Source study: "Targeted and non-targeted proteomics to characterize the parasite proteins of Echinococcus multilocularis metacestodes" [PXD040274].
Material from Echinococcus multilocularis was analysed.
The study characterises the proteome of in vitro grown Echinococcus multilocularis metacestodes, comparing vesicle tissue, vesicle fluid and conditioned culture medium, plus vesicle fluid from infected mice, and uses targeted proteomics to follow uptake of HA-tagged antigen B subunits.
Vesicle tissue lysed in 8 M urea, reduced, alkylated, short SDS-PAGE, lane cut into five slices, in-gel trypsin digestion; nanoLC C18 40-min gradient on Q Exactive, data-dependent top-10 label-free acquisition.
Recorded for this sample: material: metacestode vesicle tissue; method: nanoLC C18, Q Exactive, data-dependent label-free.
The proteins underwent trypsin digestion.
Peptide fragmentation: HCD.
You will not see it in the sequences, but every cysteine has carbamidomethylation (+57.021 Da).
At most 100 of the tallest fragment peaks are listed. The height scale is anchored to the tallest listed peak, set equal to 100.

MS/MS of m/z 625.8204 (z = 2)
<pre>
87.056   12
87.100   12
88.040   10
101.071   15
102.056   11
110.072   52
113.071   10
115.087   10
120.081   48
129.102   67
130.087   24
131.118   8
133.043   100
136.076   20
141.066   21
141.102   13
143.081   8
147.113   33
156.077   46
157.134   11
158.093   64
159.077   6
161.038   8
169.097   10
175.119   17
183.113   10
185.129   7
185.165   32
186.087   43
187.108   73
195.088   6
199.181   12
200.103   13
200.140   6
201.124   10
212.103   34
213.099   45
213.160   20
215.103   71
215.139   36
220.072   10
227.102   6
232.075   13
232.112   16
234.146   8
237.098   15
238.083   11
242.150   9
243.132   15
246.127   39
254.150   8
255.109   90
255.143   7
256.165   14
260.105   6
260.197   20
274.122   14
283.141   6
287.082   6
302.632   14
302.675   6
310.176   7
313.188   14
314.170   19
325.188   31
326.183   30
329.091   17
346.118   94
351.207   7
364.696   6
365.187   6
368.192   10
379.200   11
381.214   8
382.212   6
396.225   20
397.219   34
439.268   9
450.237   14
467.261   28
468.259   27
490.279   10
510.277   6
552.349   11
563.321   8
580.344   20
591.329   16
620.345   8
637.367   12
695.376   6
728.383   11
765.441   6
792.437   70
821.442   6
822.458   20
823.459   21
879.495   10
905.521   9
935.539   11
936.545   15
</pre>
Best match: NACLPNLAALGH
ID confidence: 0.99
Alternative assignments: none in contention
Elemental formula: C53H87N17O16S
Theoretical neutral mass: 1249.6237 Da
Error: +2.0 ppm
Matched intensity: 38%
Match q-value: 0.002
Protein's organism: Echinococcus multilocularis
Residues the ladder does not order: N1-A2, P5-L7
Peaks accounted for: 87.056 a1, 110.072 Imm-H, 133.043 Imm-C(cam), 156.077 y1, 158.093 a2, 186.087 b2, 195.088 y2-H2O, 213.099 y2, 242.150 int ALG, 256.165 int LAA, 313.188 int AALG, 325.188 int LPN, 326.183 y3, 329.091 b3-NH3, 346.118 b3, 396.225 int PNLA, 397.219 y4, 467.261 int PNLAA, 468.259 y5, 580.344 int PNLAAL, 792.437 y8, 905.521 y9